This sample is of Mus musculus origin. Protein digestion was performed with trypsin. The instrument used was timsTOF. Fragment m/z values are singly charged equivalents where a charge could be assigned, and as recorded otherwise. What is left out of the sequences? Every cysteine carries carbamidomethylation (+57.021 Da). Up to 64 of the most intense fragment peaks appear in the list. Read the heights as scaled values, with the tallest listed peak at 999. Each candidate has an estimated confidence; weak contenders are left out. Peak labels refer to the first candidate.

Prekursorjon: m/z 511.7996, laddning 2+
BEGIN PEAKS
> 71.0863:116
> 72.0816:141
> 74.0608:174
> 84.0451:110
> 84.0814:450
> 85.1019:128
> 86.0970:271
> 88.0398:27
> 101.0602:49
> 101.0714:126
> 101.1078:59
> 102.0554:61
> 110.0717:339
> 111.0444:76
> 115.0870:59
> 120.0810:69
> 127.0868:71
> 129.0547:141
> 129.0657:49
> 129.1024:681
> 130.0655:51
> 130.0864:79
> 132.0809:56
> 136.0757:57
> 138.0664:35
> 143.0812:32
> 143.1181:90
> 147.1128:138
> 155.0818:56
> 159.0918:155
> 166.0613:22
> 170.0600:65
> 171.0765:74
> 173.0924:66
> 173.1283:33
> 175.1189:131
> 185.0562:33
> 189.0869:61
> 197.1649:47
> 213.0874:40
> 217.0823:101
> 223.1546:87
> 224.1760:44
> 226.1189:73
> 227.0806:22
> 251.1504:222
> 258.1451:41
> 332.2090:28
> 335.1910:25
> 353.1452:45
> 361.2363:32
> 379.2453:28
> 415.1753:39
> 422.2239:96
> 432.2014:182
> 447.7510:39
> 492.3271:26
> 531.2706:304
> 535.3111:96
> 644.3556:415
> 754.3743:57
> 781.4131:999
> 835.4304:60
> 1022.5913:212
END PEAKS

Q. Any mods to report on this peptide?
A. None.

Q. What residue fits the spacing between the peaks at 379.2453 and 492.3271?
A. With a residue mass of 113.0841, leucine or isoleucine (L/I) matches the gap of 113.0818.

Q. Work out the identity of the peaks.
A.
| m/z | ion |
|---|---|
| 72.0816 | Imm-V |
| 84.0814 | Imm-K-NH3 |
| 86.0970 | Imm-L/I |
| 101.1078 | a1 |
| 110.0717 | Imm-H |
| 175.1189 | y1 |
| 224.1760 | b2-H2O |
| 361.2363 | b3-H2O |
| 379.2453 | b3 |
| 415.1753 | y3-NH3 |
| 432.2014 | y3 |
| 447.7510 | y7++ |
| 492.3271 | b4 |
| 531.2706 | y4 |
| 644.3556 | y5 |
| 781.4131 | y6 |
| 1022.5913 | parent |

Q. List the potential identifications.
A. KIHLVPCR (0.99)

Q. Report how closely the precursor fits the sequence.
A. Compared with the calculated m/z (511.8000), the error amounts to -0.8 ppm.